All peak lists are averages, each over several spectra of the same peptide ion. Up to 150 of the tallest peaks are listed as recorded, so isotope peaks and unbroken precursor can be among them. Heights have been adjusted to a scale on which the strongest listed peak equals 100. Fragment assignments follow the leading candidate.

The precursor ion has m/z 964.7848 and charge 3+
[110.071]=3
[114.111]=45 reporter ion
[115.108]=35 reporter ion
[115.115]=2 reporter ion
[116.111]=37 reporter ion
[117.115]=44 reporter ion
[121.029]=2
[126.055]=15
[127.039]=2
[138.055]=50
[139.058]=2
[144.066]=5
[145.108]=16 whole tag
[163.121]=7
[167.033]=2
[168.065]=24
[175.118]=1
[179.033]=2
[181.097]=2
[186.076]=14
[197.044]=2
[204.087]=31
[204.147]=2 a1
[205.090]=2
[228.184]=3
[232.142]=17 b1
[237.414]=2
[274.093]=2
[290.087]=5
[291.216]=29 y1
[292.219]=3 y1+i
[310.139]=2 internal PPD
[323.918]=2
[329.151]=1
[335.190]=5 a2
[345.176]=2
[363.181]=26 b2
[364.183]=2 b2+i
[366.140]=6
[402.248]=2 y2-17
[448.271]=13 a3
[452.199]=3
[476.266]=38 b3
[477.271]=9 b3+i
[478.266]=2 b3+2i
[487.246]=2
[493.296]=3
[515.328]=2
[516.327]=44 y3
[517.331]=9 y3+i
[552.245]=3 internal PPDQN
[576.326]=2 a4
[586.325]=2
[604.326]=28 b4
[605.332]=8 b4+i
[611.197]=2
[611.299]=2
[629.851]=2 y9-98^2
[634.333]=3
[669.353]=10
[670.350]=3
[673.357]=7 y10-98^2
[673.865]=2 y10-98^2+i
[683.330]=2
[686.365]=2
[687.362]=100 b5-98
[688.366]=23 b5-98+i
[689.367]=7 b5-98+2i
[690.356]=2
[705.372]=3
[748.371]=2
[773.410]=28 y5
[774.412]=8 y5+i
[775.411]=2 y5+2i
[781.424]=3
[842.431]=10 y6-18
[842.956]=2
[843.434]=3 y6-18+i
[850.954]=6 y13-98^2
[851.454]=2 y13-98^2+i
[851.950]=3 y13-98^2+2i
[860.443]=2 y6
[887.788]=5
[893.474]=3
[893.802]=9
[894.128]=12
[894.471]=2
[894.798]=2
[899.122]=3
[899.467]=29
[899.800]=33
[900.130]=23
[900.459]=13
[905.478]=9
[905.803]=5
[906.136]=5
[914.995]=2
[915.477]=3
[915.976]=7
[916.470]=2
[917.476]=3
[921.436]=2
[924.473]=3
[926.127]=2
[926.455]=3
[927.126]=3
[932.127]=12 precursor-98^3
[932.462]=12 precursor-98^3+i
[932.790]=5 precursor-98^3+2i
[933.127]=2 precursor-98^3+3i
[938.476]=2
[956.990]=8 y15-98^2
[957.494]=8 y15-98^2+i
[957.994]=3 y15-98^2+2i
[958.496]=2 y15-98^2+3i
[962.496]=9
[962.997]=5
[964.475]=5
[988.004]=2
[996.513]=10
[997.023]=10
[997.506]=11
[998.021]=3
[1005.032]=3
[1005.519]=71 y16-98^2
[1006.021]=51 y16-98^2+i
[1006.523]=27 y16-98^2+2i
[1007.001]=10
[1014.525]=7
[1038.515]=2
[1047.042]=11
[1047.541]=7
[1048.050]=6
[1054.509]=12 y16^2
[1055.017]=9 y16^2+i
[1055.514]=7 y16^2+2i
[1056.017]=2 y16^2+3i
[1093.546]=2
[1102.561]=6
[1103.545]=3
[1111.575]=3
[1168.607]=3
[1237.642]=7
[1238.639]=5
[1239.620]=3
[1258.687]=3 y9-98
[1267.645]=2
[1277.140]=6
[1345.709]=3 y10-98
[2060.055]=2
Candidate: [+144.1021]-SMLQT[+79.9663]PPDQNLSGS[+79.9663]K[+144.1021]SPC[+57.0215]PQK[+144.1021] [about even]; or [+144.1021]-SMLQT[+79.9663]PPDQNLSGSK[+144.1021]S[+79.9663]PC[+57.0215]PQK[+144.1021] [about even]; or [+144.1021]-SMLQT[+79.9663]PPDQNLS[+79.9663]GSK[+144.1021]SPC[+57.0215]PQK[+144.1021] [less likely]
Positional isomers that this scan does not fully resolve.
Source protein: Serine/arginine repetitive matrix protein 2 (Srrm2, Q8BTI8)
Location: 969-989

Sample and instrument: The sample was taken from Mus musculus. Fragmentation used: HCD.